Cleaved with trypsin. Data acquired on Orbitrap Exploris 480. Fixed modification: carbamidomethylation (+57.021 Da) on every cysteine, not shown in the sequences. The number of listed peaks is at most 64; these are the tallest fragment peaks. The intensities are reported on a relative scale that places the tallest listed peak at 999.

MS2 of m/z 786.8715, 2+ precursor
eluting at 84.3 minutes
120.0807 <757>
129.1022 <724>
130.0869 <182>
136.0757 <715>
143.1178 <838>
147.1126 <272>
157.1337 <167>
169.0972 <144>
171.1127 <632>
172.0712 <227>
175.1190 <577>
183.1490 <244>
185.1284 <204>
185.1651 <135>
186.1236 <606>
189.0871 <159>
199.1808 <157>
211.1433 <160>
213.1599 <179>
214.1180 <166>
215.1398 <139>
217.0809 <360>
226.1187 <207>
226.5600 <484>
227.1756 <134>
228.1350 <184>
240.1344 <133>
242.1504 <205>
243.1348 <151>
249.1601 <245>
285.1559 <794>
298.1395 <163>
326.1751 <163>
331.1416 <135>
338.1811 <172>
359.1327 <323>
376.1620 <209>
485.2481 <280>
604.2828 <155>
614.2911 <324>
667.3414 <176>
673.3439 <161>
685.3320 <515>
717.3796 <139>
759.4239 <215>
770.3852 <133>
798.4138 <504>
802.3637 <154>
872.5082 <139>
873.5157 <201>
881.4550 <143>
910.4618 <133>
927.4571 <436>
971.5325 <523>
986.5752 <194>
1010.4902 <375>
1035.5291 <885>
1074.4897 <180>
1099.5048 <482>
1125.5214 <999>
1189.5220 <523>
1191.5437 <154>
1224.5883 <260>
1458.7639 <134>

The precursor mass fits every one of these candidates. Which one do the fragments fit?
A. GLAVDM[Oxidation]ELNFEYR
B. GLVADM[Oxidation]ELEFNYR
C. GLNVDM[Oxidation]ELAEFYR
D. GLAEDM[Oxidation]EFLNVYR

C, peptide GLNVDM[Oxidation]ELAEFYR. b and y ions matched: 5 for A, 3 for B, 11 for C and 4 for D.

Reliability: 99%
Labelled peaks: y9-CH4SO = 1125.5214, a2 = 143.1178, b3 = 285.1559, immonium F = 120.0807, immonium Y = 136.0757, b2 = 171.1127, y1 = 175.1190, y9 = 1189.5220, y5 = 685.3320, y6 = 798.4138, y7 = 927.4571, y8-CH4SO = 1010.4902, y4 = 614.2911, y3 = 485.2481, y10-CH4SO = 1224.5883, y8 = 1074.4897, y2 = 338.1811